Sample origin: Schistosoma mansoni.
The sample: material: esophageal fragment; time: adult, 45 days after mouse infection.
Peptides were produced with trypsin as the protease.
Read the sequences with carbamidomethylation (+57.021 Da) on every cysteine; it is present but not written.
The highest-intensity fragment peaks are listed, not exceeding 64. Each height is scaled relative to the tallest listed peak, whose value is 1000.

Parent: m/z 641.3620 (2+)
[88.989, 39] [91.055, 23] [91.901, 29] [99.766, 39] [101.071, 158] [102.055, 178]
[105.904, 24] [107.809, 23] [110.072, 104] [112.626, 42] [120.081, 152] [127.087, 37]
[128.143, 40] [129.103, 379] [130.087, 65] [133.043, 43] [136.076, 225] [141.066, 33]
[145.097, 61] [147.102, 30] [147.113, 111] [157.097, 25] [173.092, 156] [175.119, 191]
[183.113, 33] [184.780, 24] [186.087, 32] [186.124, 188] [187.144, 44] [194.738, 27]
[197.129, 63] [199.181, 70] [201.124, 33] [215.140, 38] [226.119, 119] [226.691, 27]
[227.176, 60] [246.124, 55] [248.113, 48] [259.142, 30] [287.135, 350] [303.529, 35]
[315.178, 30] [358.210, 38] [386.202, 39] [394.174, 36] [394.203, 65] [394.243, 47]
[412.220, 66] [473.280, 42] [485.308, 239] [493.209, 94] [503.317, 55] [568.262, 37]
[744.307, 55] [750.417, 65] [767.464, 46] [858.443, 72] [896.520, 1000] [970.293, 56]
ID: TANVPSLNPQIK (fairly confident)
Calculated monoisotopic mass: 1280.7089 Da
Error: +0.5 ppm
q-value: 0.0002
Protein: non-specific serine/threonine protein kinase (A0A3Q0KCJ4)
Organism: Schistosoma mansoni
Neutral mass: 1280.709 Da
Order not shown by the fragments: T1-A2, P5-N8, P9-I11
What each peak is: 101.071 is immonium Q; 129.103 is y1-H2O; 130.087 is y1-NH3; 145.097 is a2; 147.113 is y1; 173.092 is b2; 259.142 is a3; 287.135 is b3; 358.210 is a4; 386.202 is b4; 412.220 is int PSLN; 485.308 is y4; 896.520 is y8